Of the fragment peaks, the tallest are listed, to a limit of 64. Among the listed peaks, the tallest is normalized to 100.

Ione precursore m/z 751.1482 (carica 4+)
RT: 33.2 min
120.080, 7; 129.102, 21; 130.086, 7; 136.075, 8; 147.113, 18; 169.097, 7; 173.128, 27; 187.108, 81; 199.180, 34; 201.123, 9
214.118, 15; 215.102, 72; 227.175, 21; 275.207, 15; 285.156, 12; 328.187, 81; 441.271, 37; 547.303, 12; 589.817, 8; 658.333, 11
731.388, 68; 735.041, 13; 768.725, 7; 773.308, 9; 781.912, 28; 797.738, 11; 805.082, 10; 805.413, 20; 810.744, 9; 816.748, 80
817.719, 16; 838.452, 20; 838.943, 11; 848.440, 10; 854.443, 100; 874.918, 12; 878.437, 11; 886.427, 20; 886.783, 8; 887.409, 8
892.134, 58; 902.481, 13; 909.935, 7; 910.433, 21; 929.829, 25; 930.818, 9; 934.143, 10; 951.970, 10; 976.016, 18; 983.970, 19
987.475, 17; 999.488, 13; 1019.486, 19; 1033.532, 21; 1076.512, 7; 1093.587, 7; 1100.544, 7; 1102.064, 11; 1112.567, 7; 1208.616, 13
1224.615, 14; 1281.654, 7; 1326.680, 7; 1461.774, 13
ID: DVIIIGSTHDFQITPGVDYLREQEKK, probability 99%
Chemical formula: C134H213N35O43; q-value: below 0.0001; Protein match: 3-dehydroquinate dehydratase (Amuc_1495, B2UL44); Position in protein: 120-145; Species: Akkermansia muciniphila; Observed mass: 3000.564 Da
What each peak is: 854.443 y22+++, 328.187 b3, 187.108 a2, 816.748 y21+++, 215.102 b2, 731.388 y12++, 892.134 y23+++, 441.271 b4, 199.180 II-CO internal, 781.912 y13++, 929.829 y24+++, 227.175 II internal, 1033.532 y17++, 129.102 y1-H2O, 838.452 y14++, 976.016 y16++, 147.113 y1, 275.207 y2, 1224.615 y21++, 735.041 y18+++, 1461.774 y12, 1208.616 y9, 902.481 y15++, 547.303 y8++, 838.943 b16-H2O++, 1102.064 y18++, 797.738 y20+++, 136.075 imm. Y, 130.086 y1-NH3, 768.725 y19+++, 1326.680 b12, 120.080 imm. F, 1093.587 y8

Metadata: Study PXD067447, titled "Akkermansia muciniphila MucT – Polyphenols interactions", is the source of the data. The material is from Akkermansia muciniphila ATCC BAA-835. Sample conditions: strain: MucT (ATCC BAA-835); material: cells; medium: basal medium; treatment: vehicle control; time: 21 h. Proteolytic enzyme: trypsin. Precursors were fragmented using HCD; instrument: Orbitrap Exploris 480.